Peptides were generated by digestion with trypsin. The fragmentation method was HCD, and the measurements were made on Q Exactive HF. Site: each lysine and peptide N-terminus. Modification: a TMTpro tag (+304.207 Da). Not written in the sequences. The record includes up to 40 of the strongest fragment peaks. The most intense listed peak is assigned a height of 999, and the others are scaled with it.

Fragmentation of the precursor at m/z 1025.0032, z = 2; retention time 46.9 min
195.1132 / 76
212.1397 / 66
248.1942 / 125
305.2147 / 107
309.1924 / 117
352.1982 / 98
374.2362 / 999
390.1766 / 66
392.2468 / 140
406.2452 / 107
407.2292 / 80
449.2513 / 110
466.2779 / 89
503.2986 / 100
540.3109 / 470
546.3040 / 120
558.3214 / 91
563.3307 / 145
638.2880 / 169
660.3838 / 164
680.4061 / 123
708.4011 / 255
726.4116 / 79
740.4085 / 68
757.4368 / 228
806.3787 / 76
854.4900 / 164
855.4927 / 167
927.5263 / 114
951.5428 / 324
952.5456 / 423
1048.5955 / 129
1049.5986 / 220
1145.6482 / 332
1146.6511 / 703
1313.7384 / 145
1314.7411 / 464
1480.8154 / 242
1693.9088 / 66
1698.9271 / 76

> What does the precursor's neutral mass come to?
2047.992 Da, which is the difference m/z − 1.00728 multiplied by 2.

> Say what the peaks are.
466.2779 y4, 563.3307 y5, 660.3838 y6, 757.4368 y7, 854.4900 y8, 951.5428 y9, 1048.5955 y10, 1145.6482 y11, 1313.7384 y13, 352.1982 y3-NH3, 449.2513 y4-NH3, 546.3040 y5-NH3, 740.4085 y7-NH3, 638.2880 b3-H3PO4, 806.3787 b5-H3PO4, 305.2147 cleaved tag, 855.4927 y8 iso1

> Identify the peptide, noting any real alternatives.
S[+79.9663]PS[+79.9663]PAPPPPPPPPPPR (confidence 99%)

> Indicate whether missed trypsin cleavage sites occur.
The peptide contains none.